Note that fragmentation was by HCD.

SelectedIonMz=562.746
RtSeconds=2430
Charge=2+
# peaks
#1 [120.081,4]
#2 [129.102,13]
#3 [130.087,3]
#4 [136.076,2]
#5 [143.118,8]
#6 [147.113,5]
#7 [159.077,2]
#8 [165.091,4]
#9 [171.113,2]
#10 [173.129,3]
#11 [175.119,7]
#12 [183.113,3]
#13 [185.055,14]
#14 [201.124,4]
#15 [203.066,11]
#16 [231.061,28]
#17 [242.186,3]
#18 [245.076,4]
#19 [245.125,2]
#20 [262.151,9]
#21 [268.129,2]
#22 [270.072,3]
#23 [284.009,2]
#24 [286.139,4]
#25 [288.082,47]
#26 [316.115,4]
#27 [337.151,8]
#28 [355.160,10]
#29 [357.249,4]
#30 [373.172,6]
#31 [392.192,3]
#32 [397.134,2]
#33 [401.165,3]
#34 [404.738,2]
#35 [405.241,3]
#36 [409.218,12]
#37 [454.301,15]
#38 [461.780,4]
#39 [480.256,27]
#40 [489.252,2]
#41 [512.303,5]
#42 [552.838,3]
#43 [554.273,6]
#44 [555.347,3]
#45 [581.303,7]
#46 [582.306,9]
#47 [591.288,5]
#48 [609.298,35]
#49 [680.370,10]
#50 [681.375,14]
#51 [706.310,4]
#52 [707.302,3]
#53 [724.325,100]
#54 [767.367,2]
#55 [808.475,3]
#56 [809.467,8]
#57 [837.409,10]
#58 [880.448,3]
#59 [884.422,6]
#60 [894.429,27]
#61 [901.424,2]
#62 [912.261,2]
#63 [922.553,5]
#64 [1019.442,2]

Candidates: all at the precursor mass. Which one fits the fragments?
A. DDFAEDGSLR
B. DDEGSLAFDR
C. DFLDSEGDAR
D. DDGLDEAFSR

D, DDGLDEAFSR. Matched b and y ion counts: 3 for A, 3 for B, 2 for C and 11 for D.

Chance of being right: 99%
Ions assigned: {"y(6)": 724.325, "b(3)": 288.082, "y(5)": 609.298, "b(2)": 231.061, "y(8)": 894.429, "y(4)": 480.256, "y(3)": 409.218, "a(2)": 203.066, "y(7)": 837.409, "y(2)": 262.151, "int. GL-CO": 143.118, "y(1)": 175.119, "a(4)": 373.172, "y(5)-H2O": 591.288, "imm F": 120.081, "int. DGL": 286.139, "y(6)-H2O": 706.310, "int. DEA": 316.115, "int. DE": 245.076, "b(4)": 401.165, "b(3)-H2O": 270.072, "y(6)-NH3": 707.302, "y(3)-NH3": 392.192, "int. GL": 171.113, "y(2)-NH3": 245.125}